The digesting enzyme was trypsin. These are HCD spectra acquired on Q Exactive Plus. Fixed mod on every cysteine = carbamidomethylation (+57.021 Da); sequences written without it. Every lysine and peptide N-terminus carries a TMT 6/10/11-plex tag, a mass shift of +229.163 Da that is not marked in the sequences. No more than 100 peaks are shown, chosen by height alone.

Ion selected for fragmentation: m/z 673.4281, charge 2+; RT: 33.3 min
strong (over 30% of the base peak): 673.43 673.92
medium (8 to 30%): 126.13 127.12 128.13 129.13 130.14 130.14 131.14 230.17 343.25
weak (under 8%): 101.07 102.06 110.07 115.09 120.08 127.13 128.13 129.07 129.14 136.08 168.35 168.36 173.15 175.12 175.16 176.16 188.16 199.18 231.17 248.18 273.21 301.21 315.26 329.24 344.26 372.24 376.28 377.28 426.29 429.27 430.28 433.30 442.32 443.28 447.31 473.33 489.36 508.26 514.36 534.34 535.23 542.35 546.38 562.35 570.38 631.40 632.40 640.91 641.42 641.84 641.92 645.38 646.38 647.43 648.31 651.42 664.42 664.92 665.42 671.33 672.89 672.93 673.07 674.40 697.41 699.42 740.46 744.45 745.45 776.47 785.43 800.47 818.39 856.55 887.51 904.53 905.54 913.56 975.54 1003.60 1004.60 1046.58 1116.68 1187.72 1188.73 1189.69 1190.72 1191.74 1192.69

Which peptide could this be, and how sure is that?
IVQETLGK - 99%

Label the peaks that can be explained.
101.07 Q immonium
102.06 E immonium
126.13 reporter ion
127.12 reporter ion
127.13 reporter ion
128.13 reporter ion
128.13 reporter ion
129.13 reporter ion
129.14 reporter ion
130.14 reporter ion
130.14 reporter ion
131.14 reporter ion
230.17 intact tag
231.17 intact tag isotope
315.26 a1
343.25 b1
344.26 b1 isotope
376.28 y1
377.28 y1 isotope
433.30 y2
442.32 b2
546.38 y3
570.38 b3
647.43 y4
664.42 precursor-H2O^2+
664.92 precursor-H2O^2+ isotope
673.43 precursor^2+
699.42 b4
776.47 y5
800.47 b5
904.53 y6
905.54 y6 isotope
913.56 b6
1003.60 y7
1004.60 y7 isotope

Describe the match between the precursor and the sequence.
Theoretical m/z = 673.4264, thus error = +2.5 ppm.

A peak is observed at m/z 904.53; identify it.
m/z 904.53 is y6: the last 6 residues (QETLGK), charge 1+.

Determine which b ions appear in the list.
b1, b2, b3, b4, b5 and b6.